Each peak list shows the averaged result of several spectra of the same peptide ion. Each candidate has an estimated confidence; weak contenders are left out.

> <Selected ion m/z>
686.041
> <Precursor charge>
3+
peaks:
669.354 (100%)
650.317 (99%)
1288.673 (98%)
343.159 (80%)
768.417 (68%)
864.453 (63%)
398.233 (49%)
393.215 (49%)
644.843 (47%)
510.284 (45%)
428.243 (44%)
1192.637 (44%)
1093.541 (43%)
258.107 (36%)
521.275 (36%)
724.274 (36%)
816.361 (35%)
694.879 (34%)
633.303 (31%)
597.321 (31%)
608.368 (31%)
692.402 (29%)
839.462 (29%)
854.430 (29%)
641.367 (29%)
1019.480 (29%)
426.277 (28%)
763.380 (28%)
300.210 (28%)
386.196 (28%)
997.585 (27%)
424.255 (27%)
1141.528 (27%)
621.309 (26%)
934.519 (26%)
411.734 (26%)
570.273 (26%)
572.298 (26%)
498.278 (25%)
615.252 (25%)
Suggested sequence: AAEALGGVVPVVETLEQAFR [90%]
Molecular formula: C92H150N24O29 | Calculated mass: 2055.1001 Da | Residues the ladder does not order: A1-A4, L5-G7, P10-E13, A18-R20
What each peak is: int(EQ) 258.107 | b4+ 343.159 | y3+ 393.215 | y4+ 521.275 | b7+ 570.273 | y5-NH3+ 633.303 | y11++ 644.843 | y5+ 650.317 | b8+ 669.354 | y6+ 763.380 | b9+ 768.417 | y7+ 864.453 | b13+ 1192.637 | y11+ 1288.673

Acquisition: Origin (species): Zea mays. Fragmentation used: CID.